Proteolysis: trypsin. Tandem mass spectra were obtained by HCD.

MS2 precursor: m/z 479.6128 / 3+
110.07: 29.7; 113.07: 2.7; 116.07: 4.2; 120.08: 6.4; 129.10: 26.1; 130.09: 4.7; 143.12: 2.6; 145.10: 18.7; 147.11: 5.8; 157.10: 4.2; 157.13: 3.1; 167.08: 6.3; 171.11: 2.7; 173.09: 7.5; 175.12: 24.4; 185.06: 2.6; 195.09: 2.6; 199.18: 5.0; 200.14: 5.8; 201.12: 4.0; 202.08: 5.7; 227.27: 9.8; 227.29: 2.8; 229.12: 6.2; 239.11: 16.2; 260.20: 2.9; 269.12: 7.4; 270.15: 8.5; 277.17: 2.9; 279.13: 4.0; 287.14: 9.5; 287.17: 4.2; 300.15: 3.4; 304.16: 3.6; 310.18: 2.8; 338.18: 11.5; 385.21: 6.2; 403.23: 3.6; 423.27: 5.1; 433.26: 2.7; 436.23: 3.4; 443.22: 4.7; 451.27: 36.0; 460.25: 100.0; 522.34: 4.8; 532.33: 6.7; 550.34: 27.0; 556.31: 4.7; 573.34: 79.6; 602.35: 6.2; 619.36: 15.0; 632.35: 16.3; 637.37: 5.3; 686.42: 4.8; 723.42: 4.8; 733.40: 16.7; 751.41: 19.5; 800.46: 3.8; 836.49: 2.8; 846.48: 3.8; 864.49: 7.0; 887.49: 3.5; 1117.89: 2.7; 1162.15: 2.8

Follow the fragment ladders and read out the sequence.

With m/z 479.6128 and charge 3+, the precursor has a neutral mass of 1435.817 Da.

From a start of water plus a proton (19.018), the y ions read from the C-terminal end:
y1 175.12: +156.10 = R
y2 304.16: +129.04 = E
y3 403.23: +99.07 = V
y4 460.25: +57.02 = G
y5 573.34: +113.09 = L/I
y6 686.42: +113.08 = L/I
y7 800.46: +114.04 = N
y8 887.49: +87.03 = S
From: last y ion; to: whole peptide (MH+); difference: 549.33 = a gap that this step does not resolve

Beginning at a proton (1.007), read the b ions from the N-terminus:
b2 239.11: +238.10 = a gap that fits H + T (order open)
b3 338.18: +99.07 = V
b4 451.27: +113.09 = L/I
b5 550.34: +99.07 = V
b6 637.37: +87.03 = S
b7 751.41: +114.04 = N
b8 864.49: +113.08 = L/I

These steps get as far as [238.10 Da]VLVSNLLGVER, leaving the gaps open. Leu and Ile weigh the same, so both are written L.

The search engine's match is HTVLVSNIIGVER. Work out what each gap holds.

- HT: calculated 238.107, observed 238.10
Its calculated mass is 1435.815 Da, and the precursor gives 1435.817.

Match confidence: near certain, 99%
What each peak is: y1 = 175.12, y2 = 304.16, y3 = 403.23, y4 = 460.25, y5 = 573.34, y5²⁺ = 287.17, y6 = 686.42, y7 = 800.46, y8 = 887.49, b2 = 239.11, b3 = 338.18, b4 = 451.27, b5 = 550.34, b6 = 637.37, b7 = 751.41, b8 = 864.49, y2-NH3 = 287.14, y4-NH3 = 443.22, y5-NH3 = 556.31, b4-H2O = 433.26, b5-H2O = 532.33, b6-H2O = 619.36, b7-H2O = 733.40, b8-H2O = 846.48, a4 = 423.27, a5 = 522.34, a7 = 723.42, GV-CO internal = 129.10, IG-CO internal = 143.12, GV internal = 157.10, IG internal = 171.11, TV internal = 201.12, SN internal = 202.08, VE internal = 229.12, immonium H = 110.07